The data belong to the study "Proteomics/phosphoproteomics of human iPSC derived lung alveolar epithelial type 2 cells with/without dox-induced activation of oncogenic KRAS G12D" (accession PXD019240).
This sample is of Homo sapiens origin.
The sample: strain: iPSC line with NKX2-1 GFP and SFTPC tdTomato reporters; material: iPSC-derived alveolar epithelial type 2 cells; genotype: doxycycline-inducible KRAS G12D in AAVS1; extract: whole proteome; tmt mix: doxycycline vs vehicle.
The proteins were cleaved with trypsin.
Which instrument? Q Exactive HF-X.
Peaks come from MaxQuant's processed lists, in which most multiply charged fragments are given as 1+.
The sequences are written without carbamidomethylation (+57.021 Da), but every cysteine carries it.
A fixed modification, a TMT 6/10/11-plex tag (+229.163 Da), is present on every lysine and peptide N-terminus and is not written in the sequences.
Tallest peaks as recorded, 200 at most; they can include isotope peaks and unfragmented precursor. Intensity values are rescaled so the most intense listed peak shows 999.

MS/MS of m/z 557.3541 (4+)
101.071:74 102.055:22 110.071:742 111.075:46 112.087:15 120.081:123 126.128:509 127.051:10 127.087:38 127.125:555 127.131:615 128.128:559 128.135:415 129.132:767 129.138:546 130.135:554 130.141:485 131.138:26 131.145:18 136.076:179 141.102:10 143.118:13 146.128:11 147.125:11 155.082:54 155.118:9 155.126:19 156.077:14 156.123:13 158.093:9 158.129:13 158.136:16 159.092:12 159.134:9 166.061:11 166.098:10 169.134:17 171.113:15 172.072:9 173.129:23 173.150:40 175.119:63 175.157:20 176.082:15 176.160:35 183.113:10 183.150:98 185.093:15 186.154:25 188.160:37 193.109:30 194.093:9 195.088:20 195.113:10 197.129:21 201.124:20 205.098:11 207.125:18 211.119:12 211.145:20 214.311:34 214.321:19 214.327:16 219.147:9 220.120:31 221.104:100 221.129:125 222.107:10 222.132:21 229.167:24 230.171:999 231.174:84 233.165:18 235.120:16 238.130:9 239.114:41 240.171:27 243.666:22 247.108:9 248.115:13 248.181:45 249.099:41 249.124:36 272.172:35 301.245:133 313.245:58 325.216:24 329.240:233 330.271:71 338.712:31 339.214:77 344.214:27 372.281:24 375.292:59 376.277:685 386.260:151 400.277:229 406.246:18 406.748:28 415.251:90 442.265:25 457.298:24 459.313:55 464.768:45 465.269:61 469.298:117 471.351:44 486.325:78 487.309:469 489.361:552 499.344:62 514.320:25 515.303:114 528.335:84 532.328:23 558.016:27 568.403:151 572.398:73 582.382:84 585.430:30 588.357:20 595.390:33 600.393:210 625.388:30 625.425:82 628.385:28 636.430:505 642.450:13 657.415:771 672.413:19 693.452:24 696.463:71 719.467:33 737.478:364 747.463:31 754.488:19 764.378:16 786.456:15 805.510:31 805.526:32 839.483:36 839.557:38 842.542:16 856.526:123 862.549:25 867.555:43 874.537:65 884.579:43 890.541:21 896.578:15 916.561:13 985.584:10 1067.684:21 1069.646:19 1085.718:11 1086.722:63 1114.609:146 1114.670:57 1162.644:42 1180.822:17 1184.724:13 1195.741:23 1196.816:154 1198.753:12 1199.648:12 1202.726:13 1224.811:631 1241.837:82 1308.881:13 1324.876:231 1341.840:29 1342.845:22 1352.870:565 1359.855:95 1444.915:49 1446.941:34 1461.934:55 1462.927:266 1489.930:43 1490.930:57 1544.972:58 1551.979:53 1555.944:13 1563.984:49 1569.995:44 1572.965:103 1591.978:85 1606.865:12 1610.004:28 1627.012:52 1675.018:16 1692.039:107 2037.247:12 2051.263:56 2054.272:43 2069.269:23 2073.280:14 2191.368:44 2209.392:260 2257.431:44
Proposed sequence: VASLGPIKQHTFLK 0.99
Share of listed intensity explained: 77%; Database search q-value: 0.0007; Source protein: Protein arginine methyltransferase NDUFAF7, mitochondrial (NDUFAF7, Q7L592); Stretches of unproven order: P6-I7
Identified fragments: y1 376.277 | y2 489.361 | y3 636.430 | y4 737.478 | y5 874.537 | y7 1359.855 | y9 1569.995 | y10 1627.012 | b1 329.240 | b2 400.277 | b3 487.309 | b4 600.393 | b5 657.415 | b7 867.555 | b8 1224.811 | b9 1352.870 | b10 1489.930 | y2-H2O 471.351 | y4-H2O 719.467 | y5-H2O 856.526 | y7-H2O 1341.840 | y9-H2O 1551.979 | b3-H2O 469.298 | b4-H2O 582.382 | b11-H2O 1572.965 | a1 301.245 | a2 372.281 | a3 459.313 | a4 572.398 | a7 839.557 | a8 1196.816 | a9 1324.876 | a10 1461.934 | GP-CO internal 127.087 | LG-CO internal 143.118 | GP internal 155.082 | LG internal 171.113 | SL-CO internal 173.129 | SL-H2O internal 183.113 | PI-CO internal 183.150 | SL internal 201.124 | HT-CO internal 211.119 | PI internal 211.145 | HT-H2O internal 221.104 | TF-CO internal 221.129 | HT internal 239.114 | TF internal 249.124 | KQ internal 486.325 | PIK internal 568.403 | GPIK internal 625.425 | PIKQ internal 696.463 | imm Q 101.071 | imm H 110.071 | imm F 120.081 | whole tag 230.171 | reporter ion 126.128 | reporter ion 127.125 | reporter ion 127.131 | reporter ion 128.128 | reporter ion 128.135 | reporter ion 129.132 | reporter ion 129.138 | reporter ion 130.135 | reporter ion 130.141 | reporter ion 131.138 | reporter ion 131.145 | imm H isotope 111.075 | HT-H2O internal isotope 222.107 | TF-CO internal isotope 222.132 | whole tag isotope 231.174 | y7-H2O isotope 1342.845 | b10 isotope 1490.930